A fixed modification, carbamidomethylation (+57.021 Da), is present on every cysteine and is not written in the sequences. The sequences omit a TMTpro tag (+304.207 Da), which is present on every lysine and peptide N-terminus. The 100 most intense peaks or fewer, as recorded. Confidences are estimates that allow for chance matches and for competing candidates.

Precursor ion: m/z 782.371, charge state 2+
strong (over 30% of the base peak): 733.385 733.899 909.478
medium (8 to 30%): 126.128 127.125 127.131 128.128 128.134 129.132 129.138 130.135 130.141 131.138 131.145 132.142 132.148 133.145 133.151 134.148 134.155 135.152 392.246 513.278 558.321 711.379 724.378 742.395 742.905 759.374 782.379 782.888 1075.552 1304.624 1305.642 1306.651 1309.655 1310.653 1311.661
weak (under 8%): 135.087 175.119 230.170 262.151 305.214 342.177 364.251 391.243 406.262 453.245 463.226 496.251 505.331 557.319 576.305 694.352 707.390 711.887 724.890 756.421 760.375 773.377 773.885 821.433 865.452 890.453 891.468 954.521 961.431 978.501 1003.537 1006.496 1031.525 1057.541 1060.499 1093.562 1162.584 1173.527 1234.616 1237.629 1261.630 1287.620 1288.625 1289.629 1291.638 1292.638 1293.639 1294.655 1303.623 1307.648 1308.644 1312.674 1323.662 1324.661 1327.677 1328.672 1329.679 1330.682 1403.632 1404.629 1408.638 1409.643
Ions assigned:
reporter ion 126.128
reporter ion 127.125
reporter ion 127.131
reporter ion 128.128
reporter ion 128.134
reporter ion 129.132
reporter ion 129.138
reporter ion 130.135
reporter ion 130.141
reporter ion 131.138
reporter ion 131.145
reporter ion 132.142
reporter ion 132.148
reporter ion 133.145
reporter ion 133.151
reporter ion 134.148
reporter ion 134.155
reporter ion 135.152
y1 175.119
y2 262.151
whole tag 305.214
b1 406.262
y4 463.226
b2 505.331
y5 576.305
b4 707.390
parent-H3PO4(2+) 733.385
y7-H3PO4 759.374
y7-H3PO4 M+1 760.375
b5 821.433
b6-H3PO4 890.453
y9-H3PO4 961.431
b7-H3PO4 1003.537
y10-H3PO4 1060.499
b10-H3PO4 1291.638
b10-H3PO4 M+1 1292.638
First choice: TVSDNS[Phospho]LSNSR 99%
Backbone bonds with an ion: 8 of 10; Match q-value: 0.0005; Source protein: Formin-binding protein 1 (FNBP1, Q96RU3); Precursor neutral mass: 1562.727 Da

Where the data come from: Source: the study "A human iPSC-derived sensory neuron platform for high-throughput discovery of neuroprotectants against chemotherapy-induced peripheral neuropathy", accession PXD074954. Derived from Homo sapiens. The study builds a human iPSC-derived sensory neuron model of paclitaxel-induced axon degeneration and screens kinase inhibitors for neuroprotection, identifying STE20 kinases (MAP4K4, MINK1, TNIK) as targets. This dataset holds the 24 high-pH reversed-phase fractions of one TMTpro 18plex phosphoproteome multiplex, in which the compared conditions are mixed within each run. Sample conditions: run type: fraction series; extract: Fe-NTA phosphopeptide enrichment; fraction: 19. The protein sample was treated with trypsin for digestion. Peptides were fragmented with HCD and the spectra were recorded on Orbitrap Ascend.